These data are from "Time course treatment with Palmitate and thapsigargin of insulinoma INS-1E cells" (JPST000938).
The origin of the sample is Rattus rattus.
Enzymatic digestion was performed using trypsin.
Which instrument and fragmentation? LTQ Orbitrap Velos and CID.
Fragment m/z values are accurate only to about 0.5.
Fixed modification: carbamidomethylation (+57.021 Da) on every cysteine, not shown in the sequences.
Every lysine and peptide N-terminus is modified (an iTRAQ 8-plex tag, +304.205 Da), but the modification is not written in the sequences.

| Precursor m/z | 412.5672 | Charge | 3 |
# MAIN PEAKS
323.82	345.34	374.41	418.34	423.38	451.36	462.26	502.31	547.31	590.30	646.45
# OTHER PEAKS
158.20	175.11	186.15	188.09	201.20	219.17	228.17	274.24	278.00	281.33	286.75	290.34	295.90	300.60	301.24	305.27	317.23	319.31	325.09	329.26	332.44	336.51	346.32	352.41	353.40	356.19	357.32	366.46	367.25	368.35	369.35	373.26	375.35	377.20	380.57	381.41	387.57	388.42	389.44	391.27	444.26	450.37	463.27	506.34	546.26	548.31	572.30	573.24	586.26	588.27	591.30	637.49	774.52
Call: LEVQATDR
Confidence: probable, 90%
Competing matches: ELVQASER (outside chance, 10%)
The fragments do not clearly separate these candidates.
Calculated monoisotopic mass: 1234.6824 Da | Mass error: -2.1 ppm | Stretches of unproven order: T6-D7
Peak labels (top candidate): 175.11 y1, 274.24 b2²⁺, 295.90 y5²⁺, 323.82 b3²⁺, 345.34 y6²⁺, 391.27 y3, 418.34 b1, 423.38 b5²⁺, 462.26 y4, 463.27 y4 13C, 547.31 b2, 548.31 b2 13C, 590.30 y5, 591.30 y5 13C, 646.45 b3, 774.52 b4